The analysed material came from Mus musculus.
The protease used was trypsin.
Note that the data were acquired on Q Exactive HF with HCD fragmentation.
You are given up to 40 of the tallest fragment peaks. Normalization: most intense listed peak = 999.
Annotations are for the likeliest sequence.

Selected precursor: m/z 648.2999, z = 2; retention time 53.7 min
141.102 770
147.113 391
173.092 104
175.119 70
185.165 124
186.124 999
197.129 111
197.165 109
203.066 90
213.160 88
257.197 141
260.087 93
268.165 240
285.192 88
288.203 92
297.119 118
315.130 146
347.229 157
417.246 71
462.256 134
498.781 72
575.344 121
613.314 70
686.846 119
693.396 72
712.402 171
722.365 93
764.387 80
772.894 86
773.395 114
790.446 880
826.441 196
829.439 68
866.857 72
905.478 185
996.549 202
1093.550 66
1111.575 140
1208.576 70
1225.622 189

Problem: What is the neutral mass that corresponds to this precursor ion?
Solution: With 1.00728 as the proton mass, (m/z − 1.00728) × 2 = 1294.585 Da.

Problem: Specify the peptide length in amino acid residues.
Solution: Its length is 11 residues.

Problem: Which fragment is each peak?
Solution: 175.119 (y1); 288.203 (y2); 417.246 (y3); 693.396 (y5); 790.446 (y6); 905.478 (y7); 1093.550 (y9); 1208.576 (y10); 203.066 (b2); 260.087 (b3)

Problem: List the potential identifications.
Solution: SDGMDPYIELR, very strong